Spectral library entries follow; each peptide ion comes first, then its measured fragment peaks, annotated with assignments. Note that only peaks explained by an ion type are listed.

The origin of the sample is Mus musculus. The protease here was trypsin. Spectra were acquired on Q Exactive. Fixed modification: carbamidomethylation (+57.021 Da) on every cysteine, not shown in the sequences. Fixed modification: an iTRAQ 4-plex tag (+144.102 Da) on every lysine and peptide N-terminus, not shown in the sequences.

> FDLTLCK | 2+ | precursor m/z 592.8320
```text
120.081 (rel. int. 10) Imm-F
145.109 (rel. int. 58) whole tag
264.182 (rel. int. 11) a(1)+
291.214 (rel. int. 70) y(1)+
292.178 (rel. int. 17) b(1)+
407.204 (rel. int. 92) b(2)+
434.220 (rel. int. 8) y(2)-NH3+
451.245 (rel. int. 100) y(2)+
492.293 (rel. int. 11) a(3)+
520.288 (rel. int. 32) b(3)+
564.329 (rel. int. 50) y(3)+
583.827 (rel. int. 7) prec-H2O++
603.326 (rel. int. 35) b(4)-H2O+
621.339 (rel. int. 13) b(4)+
665.378 (rel. int. 55) y(4)+
716.411 (rel. int. 8) b(5)-H2O+
778.461 (rel. int. 45) y(5)+
893.489 (rel. int. 41) y(6)+
```
P(correct): 0.99

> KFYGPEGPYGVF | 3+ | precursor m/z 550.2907
```text
120.081 (rel. int. 56) Imm-F
127.087 (rel. int. 3) int GP-CO
136.076 (rel. int. 17) Imm-Y
145.108 (rel. int. 10) whole tag
155.082 (rel. int. 4) int GP
166.086 (rel. int. 40) y(1)+
233.128 (rel. int. 15) int PY-CO
261.123 (rel. int. 4) int PY
284.124 (rel. int. 8) int GPE
318.145 (rel. int. 5) int YGP
392.733 (rel. int. 16) b(4)++
441.260 (rel. int. 3) b(5)++
505.781 (rel. int. 17) b(6)++
525.287 (rel. int. 11) b(7)-H2O++
534.292 (rel. int. 100) b(7)++
564.374 (rel. int. 3) b(2)+
582.819 (rel. int. 26) b(8)++
664.352 (rel. int. 5) b(9)++
692.861 (rel. int. 3) b(10)++
699.446 (rel. int. 4) a(3)+
727.439 (rel. int. 9) b(3)+
784.462 (rel. int. 18) b(4)+
982.564 (rel. int. 4) a(6)+
1010.555 (rel. int. 11) b(6)+
1067.577 (rel. int. 26) b(7)+
```
P(correct): 0.99

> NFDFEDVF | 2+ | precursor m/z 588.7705
```text
102.055 (rel. int. 6) Imm-E
120.081 (rel. int. 76) Imm-F
145.109 (rel. int. 12) whole tag
166.086 (rel. int. 53) y(1)+
187.108 (rel. int. 8) int DV-CO
215.103 (rel. int. 2) int DV
227.066 (rel. int. 7) int ED-H2O
231.156 (rel. int. 3) a(1)+
245.077 (rel. int. 4) int ED
259.154 (rel. int. 21) b(1)+
265.154 (rel. int. 5) y(2)+
277.117 (rel. int. 3) int FE
378.226 (rel. int. 4) a(2)+
392.144 (rel. int. 3) int DFE
406.221 (rel. int. 11) b(2)+
504.220 (rel. int. 3) b(3)-NH3+
521.248 (rel. int. 100) b(3)+
640.321 (rel. int. 11) a(4)+
668.316 (rel. int. 36) b(4)+
769.366 (rel. int. 5) a(5)+
797.359 (rel. int. 25) b(5)+
894.373 (rel. int. 4) b(6)-H2O+
895.362 (rel. int. 3) b(6)-NH3+
912.386 (rel. int. 80) b(6)+
```
P(correct): 0.99

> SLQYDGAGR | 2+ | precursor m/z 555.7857
```text
101.071 (rel. int. 2) Imm-Q
112.087 (rel. int. 4) Imm-R-NH3
136.076 (rel. int. 4) Imm-Y
145.108 (rel. int. 18) whole tag
158.093 (rel. int. 14) y(1)-NH3+
175.119 (rel. int. 29) y(1)+
204.146 (rel. int. 13) a(1)+
214.130 (rel. int. 3) y(2)-H2O+
215.114 (rel. int. 10) y(2)-NH3+
232.141 (rel. int. 34) b(1)+
242.150 (rel. int. 3) int LQ
279.098 (rel. int. 2) int YD
286.151 (rel. int. 4) y(3)-NH3+
303.178 (rel. int. 3) y(3)+
317.230 (rel. int. 6) a(2)+
336.119 (rel. int. 4) int YDG
343.172 (rel. int. 7) y(4)-NH3+
345.225 (rel. int. 13) b(2)+
360.199 (rel. int. 100) y(4)+
407.156 (rel. int. 3) int QYD
445.290 (rel. int. 8) a(3)+
458.199 (rel. int. 5) y(5)-NH3+
473.284 (rel. int. 23) b(3)+
475.226 (rel. int. 12) y(5)+
546.780 (rel. int. 3) prec-H2O++
547.275 (rel. int. 5) prec-NH3++
608.354 (rel. int. 2) a(4)+
621.263 (rel. int. 4) y(6)-NH3+
636.350 (rel. int. 4) b(4)+
638.290 (rel. int. 24) y(6)+
748.339 (rel. int. 4) y(7)-H2O+
749.323 (rel. int. 10) y(7)-NH3+
751.374 (rel. int. 11) b(5)+
766.349 (rel. int. 20) y(7)+
808.398 (rel. int. 7) b(6)+
879.433 (rel. int. 29) b(7)+
936.454 (rel. int. 2) b(8)+
```
P(correct): 0.99

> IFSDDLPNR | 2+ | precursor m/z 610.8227
```text
120.081 (rel. int. 12) Imm-F
145.108 (rel. int. 45) whole tag
158.092 (rel. int. 13) y(1)-NH3+
175.119 (rel. int. 54) y(1)+
230.198 (rel. int. 15) a(1)+
258.193 (rel. int. 21) b(1)+
272.136 (rel. int. 10) y(2)-NH3+
289.163 (rel. int. 10) y(2)+
369.188 (rel. int. 36) y(3)-NH3+
386.214 (rel. int. 24) y(3)+
482.271 (rel. int. 8) y(4)-NH3+
499.299 (rel. int. 100) y(4)+
607.321 (rel. int. 11) b(4)+
614.326 (rel. int. 38) y(5)+
722.348 (rel. int. 38) b(5)+
729.352 (rel. int. 8) y(6)+
816.381 (rel. int. 24) y(7)+
835.435 (rel. int. 7) b(6)+
963.453 (rel. int. 68) y(8)+
```
P(correct): 0.99